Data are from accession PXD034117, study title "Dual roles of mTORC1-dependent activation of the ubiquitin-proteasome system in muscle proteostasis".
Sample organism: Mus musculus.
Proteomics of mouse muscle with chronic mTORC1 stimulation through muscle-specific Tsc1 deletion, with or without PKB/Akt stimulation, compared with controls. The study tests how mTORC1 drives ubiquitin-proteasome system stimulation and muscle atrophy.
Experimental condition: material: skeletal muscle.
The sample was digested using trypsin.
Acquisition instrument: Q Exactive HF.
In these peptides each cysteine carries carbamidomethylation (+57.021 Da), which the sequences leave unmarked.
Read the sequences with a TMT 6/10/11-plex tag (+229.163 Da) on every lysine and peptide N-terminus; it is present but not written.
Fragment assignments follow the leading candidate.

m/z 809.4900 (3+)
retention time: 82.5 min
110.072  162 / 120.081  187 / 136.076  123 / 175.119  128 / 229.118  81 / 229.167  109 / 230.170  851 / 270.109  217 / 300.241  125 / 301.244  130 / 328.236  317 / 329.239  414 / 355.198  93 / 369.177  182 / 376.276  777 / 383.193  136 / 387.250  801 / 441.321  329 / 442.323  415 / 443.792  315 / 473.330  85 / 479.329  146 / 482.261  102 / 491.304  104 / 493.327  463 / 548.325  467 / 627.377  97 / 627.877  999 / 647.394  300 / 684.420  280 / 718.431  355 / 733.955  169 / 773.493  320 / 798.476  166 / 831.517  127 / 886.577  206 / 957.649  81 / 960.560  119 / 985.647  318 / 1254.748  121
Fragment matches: 376.276: y1 +K | 491.304: y2 +D | 548.325: y3 +G | 647.394: y4 +V | 718.431: y5 +A | 831.517: y6 +I | 960.560: y7 +E | 773.493: b3 +AKD | 387.250: b3^2 | 886.577: b4 +I | 443.792: b4^2 | 985.647: b5 +V | 493.327: b5^2 | 1254.748: b8 +PGD | 627.877: b8^2 | 684.420: b9^2 +I | 733.955: b10^2 +V | 798.476: b11^2 +E | 957.649: a5 | 229.118: int. DI | 270.109: int. PGD | 369.177: int. VPGD | 383.193: int. PGDI | 482.261: int. PGDIV | 230.170: tag ion
Potential peptides:
1) AKDIVPGDIVEIAVGDK: very strong, 99%
Molecular formula: C101[13C]12H191N22[15N]3O32
Theoretical neutral mass: 2425.4401 Da
Precursor error: +3.3 ppm
Matched intensity: 74%
Cleavages seen: 12 of 16
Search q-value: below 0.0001
Order not fixed by the main ion series: A1-D3, P6-D8